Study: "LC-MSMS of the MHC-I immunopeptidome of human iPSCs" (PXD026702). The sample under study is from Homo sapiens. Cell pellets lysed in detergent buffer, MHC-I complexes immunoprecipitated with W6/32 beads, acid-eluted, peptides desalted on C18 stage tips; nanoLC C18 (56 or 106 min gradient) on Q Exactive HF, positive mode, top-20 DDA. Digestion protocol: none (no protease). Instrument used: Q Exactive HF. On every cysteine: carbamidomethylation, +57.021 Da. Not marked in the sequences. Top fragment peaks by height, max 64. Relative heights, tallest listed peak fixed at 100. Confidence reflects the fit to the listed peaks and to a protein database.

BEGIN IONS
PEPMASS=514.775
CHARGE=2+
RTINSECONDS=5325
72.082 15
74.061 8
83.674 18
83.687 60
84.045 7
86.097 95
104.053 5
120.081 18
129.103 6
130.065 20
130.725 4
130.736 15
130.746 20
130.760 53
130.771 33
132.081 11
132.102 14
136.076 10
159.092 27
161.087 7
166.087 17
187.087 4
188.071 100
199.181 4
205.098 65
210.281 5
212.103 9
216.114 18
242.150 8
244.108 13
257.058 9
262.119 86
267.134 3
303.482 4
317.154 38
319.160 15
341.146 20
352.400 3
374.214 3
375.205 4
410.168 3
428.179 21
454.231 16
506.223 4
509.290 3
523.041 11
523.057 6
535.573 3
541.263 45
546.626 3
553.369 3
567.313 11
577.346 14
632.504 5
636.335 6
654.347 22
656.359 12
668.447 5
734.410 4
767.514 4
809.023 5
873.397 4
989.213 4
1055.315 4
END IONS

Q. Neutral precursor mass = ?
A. The neutral mass is 1027.535 Da, from (m/z − 1.00728) × 2.

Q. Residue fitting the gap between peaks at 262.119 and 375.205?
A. The gap equals 113.086 and corresponds to leucine or isoleucine (L/I), which has a residue mass of 113.084.

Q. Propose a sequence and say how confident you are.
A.
1. SPNELILGW, probability 0.99

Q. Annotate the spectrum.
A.
mz,ion
205.098,y1
262.119,y2
375.205,y3
428.179,b4
541.263,b5
654.347,b6
187.087,y1-H2O
244.108,y2-H2O
410.168,b4-H2O
636.335,b6-H2O
341.146,internal-PNE
454.231,internal-PNEL
567.313,internal-PNELI
84.045,imm E-H2O
86.097,imm L/I
159.092,imm W

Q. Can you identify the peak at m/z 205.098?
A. m/z 205.098, ion y1, the last residue (W), charge 1+.

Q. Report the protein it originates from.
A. Eukaryotic translation initiation factor 3 subunit F (EIF3F, O00303), residues 164 to 172.

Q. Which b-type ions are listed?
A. b4, b5 and b6.